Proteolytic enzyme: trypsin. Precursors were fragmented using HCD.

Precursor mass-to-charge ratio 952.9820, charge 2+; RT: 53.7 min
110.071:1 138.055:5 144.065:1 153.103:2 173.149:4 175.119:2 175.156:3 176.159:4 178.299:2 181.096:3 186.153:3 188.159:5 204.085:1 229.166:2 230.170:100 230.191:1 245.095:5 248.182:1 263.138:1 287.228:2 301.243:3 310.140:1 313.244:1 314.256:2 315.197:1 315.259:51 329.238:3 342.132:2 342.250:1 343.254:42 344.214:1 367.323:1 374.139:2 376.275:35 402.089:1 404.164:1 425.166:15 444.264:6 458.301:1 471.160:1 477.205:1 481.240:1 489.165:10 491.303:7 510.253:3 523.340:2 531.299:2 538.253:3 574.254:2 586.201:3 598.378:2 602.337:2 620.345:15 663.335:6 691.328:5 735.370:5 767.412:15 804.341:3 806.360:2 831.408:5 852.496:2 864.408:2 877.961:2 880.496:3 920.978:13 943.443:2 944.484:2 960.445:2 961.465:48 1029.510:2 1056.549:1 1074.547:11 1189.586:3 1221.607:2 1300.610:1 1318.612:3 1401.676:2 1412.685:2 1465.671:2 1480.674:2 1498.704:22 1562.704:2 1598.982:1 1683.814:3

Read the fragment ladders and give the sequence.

The precursor sits at m/z 952.9820 with charge 2+, so the neutral mass is 1903.949 Da.

In the y series, reading runs from the C-terminus and begins at water plus a proton (19.018):
y1 376.275: +357.257 = K(+229.16)
y2 491.303: +115.028 = D
y3 620.345: +129.042 = E
y4 735.370: +115.025 = D
y5 864.408: +129.038 = E
y6 961.465: +97.057 = P
y7 1074.547: +113.082 = L/I
y8 1189.586: +115.039 = D
y9 1318.612: +129.026 = E
y11 1562.704: +244.092 = perhaps M(+15.99) + P (order unknown)
Gap between the last y ion and the whole peptide (MH+): 342.25 = L/I with the terminal +229.16

b series (read from the N-terminus; start 1.007, a proton):
b1 343.254: +342.247 = L/I with the terminal +229.16
b 831.408: +488.154 = a stretch that the mass alone does not identify
b 944.484: +113.076 = L/I

These singly charged ions give only part of the sequence: [+229.1629]-L[244.092]EDLPEDEDK[+229.1629]. I and L are not distinguished.

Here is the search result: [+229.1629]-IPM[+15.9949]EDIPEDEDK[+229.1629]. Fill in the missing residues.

244.092 = PM[+15.9949] (calculated 244.088)
Total: 1903.949 Da calculated, 1903.949 Da from the precursor.

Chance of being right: 0.99
Peak assignments: {"y1": 376.28, "y2": 491.30, "y3": 620.35, "y4": 735.37, "y5": 864.41, "y6": 961.47, "y6(2+)": 481.24, "y7": 1074.55, "y8": 1189.59, "y9": 1318.61, "y10": 1465.67, "y11": 1562.70, "b1": 343.25, "b5": 831.41, "b6": 944.48, "y3-H2O": 602.34, "y6-H2O": 943.44, "y7-H2O": 1056.55, "y9-H2O": 1300.61, "y11-CH4SO": 1498.70, "b3-CH4SO": 523.34, "b5-CH4SO": 767.41, "b6-CH4SO": 880.50, "a1": 315.26, "p-CH4SO(2+)": 920.98, "internal PM[+15.9949]": 245.10, "internal PM[+15.9949]E": 374.14, "internal PM[+15.9949]ED": 489.17, "internal PEDED": 586.20, "tag ion": 230.17}